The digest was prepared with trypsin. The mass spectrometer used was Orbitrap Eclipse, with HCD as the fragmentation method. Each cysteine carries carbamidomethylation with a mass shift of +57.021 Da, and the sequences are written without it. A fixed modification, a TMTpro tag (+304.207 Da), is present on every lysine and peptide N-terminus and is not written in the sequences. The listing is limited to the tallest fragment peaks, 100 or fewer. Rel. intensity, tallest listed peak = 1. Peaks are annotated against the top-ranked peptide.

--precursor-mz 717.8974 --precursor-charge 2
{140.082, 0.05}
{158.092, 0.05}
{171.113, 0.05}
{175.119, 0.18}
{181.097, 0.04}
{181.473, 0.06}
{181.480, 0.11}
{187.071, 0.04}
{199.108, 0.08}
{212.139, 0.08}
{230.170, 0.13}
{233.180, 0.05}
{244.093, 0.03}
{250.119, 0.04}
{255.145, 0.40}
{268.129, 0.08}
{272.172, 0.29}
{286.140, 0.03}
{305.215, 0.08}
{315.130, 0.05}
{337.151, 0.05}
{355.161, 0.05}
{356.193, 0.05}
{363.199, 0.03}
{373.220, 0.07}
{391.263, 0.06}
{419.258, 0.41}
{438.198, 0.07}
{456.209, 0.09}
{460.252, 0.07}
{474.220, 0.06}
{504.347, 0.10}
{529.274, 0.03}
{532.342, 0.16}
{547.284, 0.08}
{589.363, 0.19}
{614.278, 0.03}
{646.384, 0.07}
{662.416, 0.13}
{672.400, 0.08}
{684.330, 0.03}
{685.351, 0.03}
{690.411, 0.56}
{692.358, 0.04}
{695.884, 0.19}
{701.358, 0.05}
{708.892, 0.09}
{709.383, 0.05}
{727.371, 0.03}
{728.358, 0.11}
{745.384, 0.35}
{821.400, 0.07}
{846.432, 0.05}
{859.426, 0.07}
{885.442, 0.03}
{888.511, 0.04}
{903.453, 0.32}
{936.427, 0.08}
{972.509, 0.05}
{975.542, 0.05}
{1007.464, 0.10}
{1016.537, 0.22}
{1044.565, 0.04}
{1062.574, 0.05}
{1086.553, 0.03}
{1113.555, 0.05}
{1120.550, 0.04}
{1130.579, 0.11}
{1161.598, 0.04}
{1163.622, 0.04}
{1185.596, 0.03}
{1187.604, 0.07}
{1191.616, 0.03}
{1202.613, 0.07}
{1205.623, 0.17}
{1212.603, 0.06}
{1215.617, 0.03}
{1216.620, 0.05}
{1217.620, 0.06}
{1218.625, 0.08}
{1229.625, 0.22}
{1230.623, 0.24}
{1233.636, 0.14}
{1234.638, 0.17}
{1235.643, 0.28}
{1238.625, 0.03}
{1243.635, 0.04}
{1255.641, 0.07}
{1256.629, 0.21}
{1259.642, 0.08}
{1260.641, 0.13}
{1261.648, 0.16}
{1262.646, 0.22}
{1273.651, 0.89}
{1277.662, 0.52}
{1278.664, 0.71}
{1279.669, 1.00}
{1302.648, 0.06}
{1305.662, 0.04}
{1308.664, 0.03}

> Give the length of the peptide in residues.
The peptide is 11 residues long.

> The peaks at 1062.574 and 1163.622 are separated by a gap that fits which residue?
That is a gap of 101.048, so it matches threonine (T) (residue mass 101.048).

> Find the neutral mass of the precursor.
1433.780 Da, obtained as 2 × (m/z − 1.00728).

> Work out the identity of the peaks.
175.119 = y1 | 272.172 = y2 | 373.220 = y3 | 460.252 = y4 | 547.284 = y5 | 745.384 = y7 | 846.432 = y8 | 903.453 = y9 | 1016.537 = y10 | 419.258 = b1 | 532.342 = b2 | 589.363 = b3 | 690.411 = b4 | 888.511 = b6 | 975.542 = b7 | 1062.574 = b8 | 1163.622 = b9 | 158.092 = y1-NH3 | 255.145 = y2-NH3 | 356.193 = y3-NH3 | 529.274 = y5-H2O | 727.371 = y7-H2O | 728.358 = y7-NH3 | 885.442 = y9-H2O | 672.400 = b4-H2O | 1044.565 = b8-H2O | 391.263 = a1 | 504.347 = a2 | 662.416 = a4 | 708.892 = parent-H2O 2+ | 709.383 = parent-NH3 2+ | 268.129 = int PTS-H2O | 286.140 = int PTS | 474.220 = int PTSST | 305.215 = cleaved tag

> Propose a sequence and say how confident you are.
NLGTPTSSTPR
Confidence: confident
Next best: -

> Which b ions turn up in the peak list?
b1, b2, b3, b4, b6, b7, b8 and b9.